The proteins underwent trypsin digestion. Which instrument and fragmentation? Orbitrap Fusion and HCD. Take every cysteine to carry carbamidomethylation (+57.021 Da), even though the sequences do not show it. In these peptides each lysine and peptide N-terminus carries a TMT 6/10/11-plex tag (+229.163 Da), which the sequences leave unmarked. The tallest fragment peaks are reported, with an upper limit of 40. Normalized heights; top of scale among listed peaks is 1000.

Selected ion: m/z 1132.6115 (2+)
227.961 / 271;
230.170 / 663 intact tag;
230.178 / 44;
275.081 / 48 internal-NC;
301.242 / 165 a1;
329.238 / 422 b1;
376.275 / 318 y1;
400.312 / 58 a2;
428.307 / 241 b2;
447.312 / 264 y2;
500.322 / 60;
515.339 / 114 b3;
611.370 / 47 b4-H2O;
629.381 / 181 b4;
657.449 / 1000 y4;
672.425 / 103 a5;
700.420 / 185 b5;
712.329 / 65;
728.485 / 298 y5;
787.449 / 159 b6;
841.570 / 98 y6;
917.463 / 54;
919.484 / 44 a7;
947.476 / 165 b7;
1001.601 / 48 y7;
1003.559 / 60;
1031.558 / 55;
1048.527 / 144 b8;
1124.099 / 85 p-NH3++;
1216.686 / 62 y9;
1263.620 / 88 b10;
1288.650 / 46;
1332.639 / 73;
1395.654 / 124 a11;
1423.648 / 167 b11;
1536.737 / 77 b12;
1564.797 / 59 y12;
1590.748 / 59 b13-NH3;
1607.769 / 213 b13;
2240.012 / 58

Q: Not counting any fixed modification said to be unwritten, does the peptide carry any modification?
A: No, none to report.

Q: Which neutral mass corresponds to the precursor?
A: 2263.208 Da, the result of (m/z minus 1.00728) times 2.

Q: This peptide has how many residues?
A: It contains 17 residues.

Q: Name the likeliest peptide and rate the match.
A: VVSNASCTTNCLAPLAK (confident)